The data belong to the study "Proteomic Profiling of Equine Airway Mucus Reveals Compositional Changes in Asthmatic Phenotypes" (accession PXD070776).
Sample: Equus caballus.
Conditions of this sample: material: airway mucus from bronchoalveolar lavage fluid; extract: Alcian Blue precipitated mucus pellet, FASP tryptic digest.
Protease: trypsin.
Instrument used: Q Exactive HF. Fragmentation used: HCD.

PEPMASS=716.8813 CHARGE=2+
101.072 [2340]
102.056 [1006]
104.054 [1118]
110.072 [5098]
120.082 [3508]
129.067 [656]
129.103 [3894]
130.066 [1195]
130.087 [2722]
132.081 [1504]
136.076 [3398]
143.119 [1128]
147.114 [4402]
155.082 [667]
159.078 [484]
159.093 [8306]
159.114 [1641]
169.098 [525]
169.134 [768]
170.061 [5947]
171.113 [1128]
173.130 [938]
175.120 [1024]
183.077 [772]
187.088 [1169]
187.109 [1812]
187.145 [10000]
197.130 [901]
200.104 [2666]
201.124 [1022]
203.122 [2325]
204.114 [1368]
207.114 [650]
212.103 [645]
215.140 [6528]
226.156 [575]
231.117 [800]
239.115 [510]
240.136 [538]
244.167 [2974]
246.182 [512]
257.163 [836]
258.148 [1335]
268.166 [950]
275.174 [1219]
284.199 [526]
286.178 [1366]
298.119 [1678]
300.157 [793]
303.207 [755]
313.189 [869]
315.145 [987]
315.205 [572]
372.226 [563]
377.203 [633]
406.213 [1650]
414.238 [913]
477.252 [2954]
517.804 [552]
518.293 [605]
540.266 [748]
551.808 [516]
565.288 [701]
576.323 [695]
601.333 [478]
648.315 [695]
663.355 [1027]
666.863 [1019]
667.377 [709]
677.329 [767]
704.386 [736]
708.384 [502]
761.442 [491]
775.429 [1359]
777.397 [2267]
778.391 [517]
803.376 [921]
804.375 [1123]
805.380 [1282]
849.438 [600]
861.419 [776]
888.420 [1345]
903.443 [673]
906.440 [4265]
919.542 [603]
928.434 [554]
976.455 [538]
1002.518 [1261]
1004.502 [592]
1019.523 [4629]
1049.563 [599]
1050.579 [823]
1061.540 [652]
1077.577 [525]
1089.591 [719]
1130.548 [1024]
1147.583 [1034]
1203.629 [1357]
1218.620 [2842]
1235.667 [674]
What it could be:
  TLAQLENSVAMQK (0.99)
Molecular formula: C60H105N17O21S
Error: +6.2 ppm
Share of listed intensity explained: 42%
Bonds covered: 11 of 12
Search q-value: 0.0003
Marked peaks: 101.072 [immonium Q], 102.056 [immonium E], 104.054 [immonium M], 129.103 [y1-H2O+], 130.087 [y1-NH3+], 147.114 [y1+], 187.145 [a2+], 197.130 [b2-H2O+], 215.140 [b2+], 257.163 [y2-H2O+], 258.148 [y2-NH3+], 268.166 [b3-H2O+], 275.174 [y2+], 286.178 [b3+], 313.189 [internal LAQ], 406.213 [y3+], 414.238 [b4+], 477.252 [y4+], 565.288 [y10-H2O++], 576.323 [y5+], 663.355 [y6+], 777.397 [y7+], 906.440 [y8+], 1019.523 [y9+], 1130.548 [y10-NH3+], 1147.583 [y10+], 1218.620 [y11+]